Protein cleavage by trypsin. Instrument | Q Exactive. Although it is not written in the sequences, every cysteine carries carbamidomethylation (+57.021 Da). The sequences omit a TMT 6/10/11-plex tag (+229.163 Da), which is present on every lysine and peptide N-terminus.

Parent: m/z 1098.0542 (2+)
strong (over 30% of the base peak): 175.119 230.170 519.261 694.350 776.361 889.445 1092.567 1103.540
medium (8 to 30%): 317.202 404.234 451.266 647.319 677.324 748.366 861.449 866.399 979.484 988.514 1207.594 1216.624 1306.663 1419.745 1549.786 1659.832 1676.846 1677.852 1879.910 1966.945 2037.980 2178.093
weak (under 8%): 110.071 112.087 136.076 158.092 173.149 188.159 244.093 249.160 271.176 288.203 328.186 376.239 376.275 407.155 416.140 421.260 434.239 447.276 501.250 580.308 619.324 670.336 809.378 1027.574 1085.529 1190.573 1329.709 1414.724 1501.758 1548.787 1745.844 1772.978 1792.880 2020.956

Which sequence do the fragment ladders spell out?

The precursor is at m/z 1098.0542, its charge is 2+, and its neutral mass is 2194.094 Da.

With water plus a proton (19.018) as the starting point, the y ladder from the C-terminus reads:
y1 175.119: +156.101 = R
y2 288.203: +113.084 = L/I
y3 451.266: +163.063 = Y
y4 580.308: +129.042 = E
y5 694.350: +114.042 = N
y6 809.378: +115.028 = D
y7 866.399: +57.021 = G
y8 979.484: +113.085 = L/I
y9 1092.567: +113.083 = L/I
y10 1207.594: +115.027 = D
y11 1306.663: +99.069 = V
y12 1419.745: +113.082 = L/I
y13 1548.787: +129.042 = E
y14 1676.846: +128.059 = Q
Difference between MH+ and the last y ion: 518.26 = a gap that may be C(+57.02) + E, after taking off the terminal +229.16 (this step gives no order)

The b-ion series, read from the N-terminus, with a start of 1.007 (one proton):
b1 317.202: +316.195 = S with the terminal +229.16
b2 404.234: +87.032 = S
b3 519.261: +115.027 = D
b4 647.319: +128.058 = Q
b5 776.361: +129.042 = E
b6 889.445: +113.084 = L/I
b7 988.514: +99.069 = V
b8 1103.540: +115.026 = D
b9 1216.624: +113.084 = L/I
b10 1329.709: +113.085 = L/I
b12 1501.758: +172.049 = a gap that may be D + G (this step gives no order)

Match: SSDQEIVDLLGDNEYLR, calculated mass 2194.096 Da. Telling L from I takes more than these masses.

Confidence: 99%
What each peak is:
519.261 b3
694.350 y5
776.361 b5
1103.540 b8
1092.567 y9
230.170 whole tag
175.119 y1
889.445 b6
988.514 b7
451.266 y3
317.202 b1
647.319 b4
748.366 a5
866.399 y7
1207.594 y10
1216.624 b9
1306.663 y11
979.484 y8
404.234 b2
1676.846 y14
1659.832 y14-NH3
861.449 a6
1419.745 y12
677.324 y5-NH3
1501.758 b12
1329.709 b10
136.076 imm. Y
271.176 y2-NH3
376.239 a2
434.239 y3-NH3
158.092 y1-NH3
580.308 y4
244.093 internal DQ
619.324 a4
288.203 y2
407.155 internal NEY
1548.787 y13
809.378 y6
112.087 imm. R-NH3
501.250 b3-H2O
416.140 internal GDNE
1085.529 b8-H2O
1190.573 y10-NH3
328.186 internal IVD